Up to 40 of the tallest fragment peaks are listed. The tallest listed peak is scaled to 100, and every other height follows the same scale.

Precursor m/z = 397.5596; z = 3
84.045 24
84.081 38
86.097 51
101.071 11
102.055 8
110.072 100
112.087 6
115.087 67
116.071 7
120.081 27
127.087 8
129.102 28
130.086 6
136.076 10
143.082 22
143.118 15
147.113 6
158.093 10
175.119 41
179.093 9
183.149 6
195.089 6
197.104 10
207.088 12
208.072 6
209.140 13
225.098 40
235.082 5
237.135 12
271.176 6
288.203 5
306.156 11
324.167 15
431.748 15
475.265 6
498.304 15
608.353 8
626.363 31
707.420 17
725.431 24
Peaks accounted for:
175.119: y1 +R
288.203: y2 +L
498.304: y4 +Q[-17.0265]V
626.363: y5 +Q
725.431: y6 +V
431.748: y7++ +H
475.265: y8++ +S
143.082: b2 +AA
158.093: y1-NH3
271.176: y2-NH3
115.087: a2
197.104: internal-SH-CO
207.088: internal-SH-H2O
209.140: internal-HV-CO
225.098: internal-SH
237.135: internal-HV
306.156: internal-VSH-H2O
324.167: internal-VSH
84.045: imm Q-NH3
86.097: imm L/I
101.071: imm Q
110.072: imm H
112.087: imm R-NH3
Top candidate: AAVSHVQQ[-17.0265]VLR
Match confidence: 60%
Not ruled out: AAVSHVQ[-17.0265]QVLR, 15%; another sequence or form, 25%

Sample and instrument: Peptides were produced with trypsin as the protease. Note that fragmentation was by HCD.